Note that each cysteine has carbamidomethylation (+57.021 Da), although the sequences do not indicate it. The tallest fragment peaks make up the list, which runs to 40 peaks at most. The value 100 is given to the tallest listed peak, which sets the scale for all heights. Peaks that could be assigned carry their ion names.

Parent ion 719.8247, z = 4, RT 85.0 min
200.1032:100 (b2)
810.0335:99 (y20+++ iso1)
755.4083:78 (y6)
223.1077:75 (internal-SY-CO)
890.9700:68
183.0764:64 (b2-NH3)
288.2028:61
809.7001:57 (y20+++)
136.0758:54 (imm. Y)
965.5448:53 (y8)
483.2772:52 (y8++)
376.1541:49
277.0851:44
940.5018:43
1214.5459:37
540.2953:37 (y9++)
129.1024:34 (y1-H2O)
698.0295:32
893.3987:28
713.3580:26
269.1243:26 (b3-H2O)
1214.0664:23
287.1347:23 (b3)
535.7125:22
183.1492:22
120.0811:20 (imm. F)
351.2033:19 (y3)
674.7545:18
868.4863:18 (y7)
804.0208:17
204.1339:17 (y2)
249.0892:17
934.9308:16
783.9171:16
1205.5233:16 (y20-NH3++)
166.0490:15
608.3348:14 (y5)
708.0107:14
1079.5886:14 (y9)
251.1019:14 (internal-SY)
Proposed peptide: AQSYPDNHQEFSDYDNPIFEKFGK
Conf.: 90%
PTMs: none
Formula: C130H178N32O43
Theoretical neutral mass: 2875.2726 Da
Error: -1.0 ppm
Share of listed intensity explained: 61%
Protein match: Mitogen-activated protein kinase kinase kinase 2 (MAP3K2, Q9Y2U5)
Protein positions: 237-260
Protein's organism: Homo sapiens
Residues whose order the peaks leave open: A1-Q2, P5-D15, E20-K21, G23-K24

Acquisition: Derived from Homo sapiens. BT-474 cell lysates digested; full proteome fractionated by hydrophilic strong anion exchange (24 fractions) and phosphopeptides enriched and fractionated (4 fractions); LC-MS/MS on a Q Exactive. Sample details: material: cultured breast cancer cells. Digested with trypsin. For these spectra the fragmentation method was HCD.